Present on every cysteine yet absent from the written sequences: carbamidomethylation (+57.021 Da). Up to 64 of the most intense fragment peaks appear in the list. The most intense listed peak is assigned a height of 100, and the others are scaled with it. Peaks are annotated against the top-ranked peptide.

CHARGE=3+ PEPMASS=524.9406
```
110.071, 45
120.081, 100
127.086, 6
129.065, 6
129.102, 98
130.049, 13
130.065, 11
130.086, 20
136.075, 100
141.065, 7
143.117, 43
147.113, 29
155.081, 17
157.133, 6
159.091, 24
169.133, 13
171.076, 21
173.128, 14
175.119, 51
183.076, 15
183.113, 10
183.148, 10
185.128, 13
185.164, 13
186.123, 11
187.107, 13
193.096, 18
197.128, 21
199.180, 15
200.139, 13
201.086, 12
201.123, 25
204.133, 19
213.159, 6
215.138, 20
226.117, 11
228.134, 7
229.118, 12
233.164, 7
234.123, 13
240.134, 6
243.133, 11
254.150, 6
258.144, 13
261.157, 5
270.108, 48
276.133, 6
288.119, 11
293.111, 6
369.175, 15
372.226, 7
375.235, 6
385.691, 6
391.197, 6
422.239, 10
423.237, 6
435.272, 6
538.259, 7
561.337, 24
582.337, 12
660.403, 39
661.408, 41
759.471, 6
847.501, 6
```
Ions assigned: no ion series assigned
Putative peptide: unassigned
Measured neutral mass: 1571.800 Da

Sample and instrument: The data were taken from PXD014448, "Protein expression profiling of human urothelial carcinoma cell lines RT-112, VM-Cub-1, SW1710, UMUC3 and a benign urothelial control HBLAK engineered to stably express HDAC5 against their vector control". Organism: Homo sapiens. Sample conditions: strain: UM-UC-3; material: cultured cells; genotype: HDAC5 overexpression (lentiviral); health: urothelial carcinoma; medium: DMEM GlutaMAX with 10% fetal calf serum. Peptides were generated by digestion with trypsin. Acquisition details: instrument Q Exactive, fragmentation HCD.